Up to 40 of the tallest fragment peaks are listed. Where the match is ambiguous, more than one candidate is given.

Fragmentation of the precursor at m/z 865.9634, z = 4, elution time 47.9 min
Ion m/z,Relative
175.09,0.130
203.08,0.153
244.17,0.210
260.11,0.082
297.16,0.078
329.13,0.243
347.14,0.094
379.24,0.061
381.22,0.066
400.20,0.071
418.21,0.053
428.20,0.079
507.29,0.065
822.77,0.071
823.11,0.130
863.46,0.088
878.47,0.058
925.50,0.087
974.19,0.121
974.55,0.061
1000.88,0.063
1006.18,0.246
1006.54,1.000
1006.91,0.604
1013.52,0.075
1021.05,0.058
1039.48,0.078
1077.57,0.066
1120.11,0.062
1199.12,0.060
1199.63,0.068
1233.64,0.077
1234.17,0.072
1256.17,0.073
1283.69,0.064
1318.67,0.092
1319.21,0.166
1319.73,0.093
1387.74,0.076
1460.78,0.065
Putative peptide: MAGSVPPALQLQDLTALEERHPDLVVEVAHPK (0.60)
Observed mass: 3459.824 Da
Peaks accounted for:
175.09: a2
203.08: b2
244.17: y2
260.11: b3
329.13: b4-H2O
347.14: b4
379.24: internal PPAL
381.22: y3
428.20: b5-H2O
507.29: internal PPALQ
925.50: y16-H2O++
1319.21: y23++

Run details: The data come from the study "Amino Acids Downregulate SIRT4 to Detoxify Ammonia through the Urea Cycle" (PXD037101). Taxon: Mus musculus. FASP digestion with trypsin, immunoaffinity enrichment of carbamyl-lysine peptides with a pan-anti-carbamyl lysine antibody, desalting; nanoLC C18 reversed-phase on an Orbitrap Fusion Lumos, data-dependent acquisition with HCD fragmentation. Experimental condition: material: liver; extract: carbamyl-lysine peptide immunoenrichment. The protease here was trypsin. MS/MS on Orbitrap Fusion Lumos, fragmentation by HCD.